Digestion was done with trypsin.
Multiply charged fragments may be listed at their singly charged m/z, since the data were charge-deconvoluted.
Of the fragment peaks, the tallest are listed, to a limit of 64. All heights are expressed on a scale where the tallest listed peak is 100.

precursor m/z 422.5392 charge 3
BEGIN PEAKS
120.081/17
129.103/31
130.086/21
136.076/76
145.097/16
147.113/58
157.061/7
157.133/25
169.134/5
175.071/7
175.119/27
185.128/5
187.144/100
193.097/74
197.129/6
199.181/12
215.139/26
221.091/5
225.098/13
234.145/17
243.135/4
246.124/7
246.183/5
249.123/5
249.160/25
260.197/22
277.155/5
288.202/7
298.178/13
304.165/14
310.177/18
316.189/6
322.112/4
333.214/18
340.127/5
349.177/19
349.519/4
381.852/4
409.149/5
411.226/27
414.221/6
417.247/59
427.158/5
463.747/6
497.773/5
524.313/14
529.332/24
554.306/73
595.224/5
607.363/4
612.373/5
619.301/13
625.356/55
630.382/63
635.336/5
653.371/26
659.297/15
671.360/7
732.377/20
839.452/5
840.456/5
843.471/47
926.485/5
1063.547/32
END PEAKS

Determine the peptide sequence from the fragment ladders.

The precursor's neutral mass is 1264.596 Da, given m/z 422.5392 and charge 3+.

y series read C-terminus first; origin at water plus a proton (19.018):
y1 175.119: +156.101 = R
y2 304.165: +129.046 = E
y3 417.247: +113.082 = L/I
y4 554.306: +137.059 = H
y5 653.371: +99.065 = V
y6 839.452: +186.081 = W
y7 926.485: +87.033 = S
y8 1063.547: +137.062 = H
Final y -> MH+: 202.06 = tentatively D + S, order unknown

Start at 1.007 (a proton) and follow the b series from the N-terminus:
b ion 340.127: +339.120 = residues not identified by this step
b ion 427.158: +87.031 = S

Together the steps give <gap 202.06>HSWVHLER, with each open stretch written as its mass. L stands for leucine or isoleucine, which have the same mass.

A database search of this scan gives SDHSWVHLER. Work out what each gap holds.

202.06 = SD (calculated 202.059)
The peptide's calculated mass is 1264.595 Da.

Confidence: very high, 99%
Labelled peaks:
554.306 y(4)
417.247 y(3)
1063.547 y(8)
175.119 y(1)
411.226 y(6)-H2O²⁺
653.371 y(5)
304.165 y(2)
175.071 a(2)
463.747 y(7)²⁺
595.224 b(5)-H2O
926.485 y(7)
409.149 b(4)-H2O
840.456 y(6) 13C
427.158 b(4)
340.127 b(3)
839.452 y(6)
322.112 b(3)-H2O